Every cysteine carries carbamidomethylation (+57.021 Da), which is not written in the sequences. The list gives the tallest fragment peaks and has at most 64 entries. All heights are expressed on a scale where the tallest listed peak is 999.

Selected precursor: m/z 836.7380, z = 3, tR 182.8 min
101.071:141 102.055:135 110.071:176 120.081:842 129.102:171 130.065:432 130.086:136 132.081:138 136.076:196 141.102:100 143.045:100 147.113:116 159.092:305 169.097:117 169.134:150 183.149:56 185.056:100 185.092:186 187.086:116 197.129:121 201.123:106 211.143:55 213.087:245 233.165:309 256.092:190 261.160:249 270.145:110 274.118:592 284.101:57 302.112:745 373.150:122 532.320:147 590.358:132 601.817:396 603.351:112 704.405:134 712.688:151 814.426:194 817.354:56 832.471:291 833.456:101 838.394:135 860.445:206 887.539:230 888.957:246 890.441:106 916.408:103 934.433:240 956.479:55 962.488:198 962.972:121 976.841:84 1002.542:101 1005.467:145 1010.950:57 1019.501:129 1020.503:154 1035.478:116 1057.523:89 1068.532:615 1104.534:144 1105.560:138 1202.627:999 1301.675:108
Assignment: DWAPDFGPSSFVPSWGATATGARK [0.99]
Mods: none; Formula: C115H162N30O34; Monoisotopic mass: 2507.1870 Da; Precursor error: +2.1 ppm; Intensity explained: 58%; Backbone bonds with an ion: 11 of 23; Source protein: Formimidoyltransferase-cyclodeaminase (FTCD, O95954); Protein positions: 157-180; Observed mass: 2507.192 Da; Residues the ladder does not order: D1-W2, P4-D5, P8-V12, P13-W15, G16-A17, T20-R23
Explained peaks:
y12: 1202.627
imm(F): 120.081
b2: 302.112
y21 2+: 1068.532
a2: 274.118
y12 2+: 601.817
imm(W): 159.092
y9: 832.471
y18 2+: 888.957
internal-PD: 213.087
y17 2+: 860.445
y19 2+: 962.488
internal-PS: 185.092
y1-H2O: 129.102
y21 3+: 712.688
internal-VP-CO: 169.134
y5: 532.320
y1-NH3: 130.086
y7: 704.405
b3: 373.150
internal-VP: 197.129
internal-AP: 169.097
y1: 147.113
y6: 603.351
internal-AP-CO: 141.102
b2-H2O: 284.101

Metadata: organism=Homo sapiens. Recorded for this sample: method: Q Exactive, LC-MS/MS. Fragmentation mode: HCD.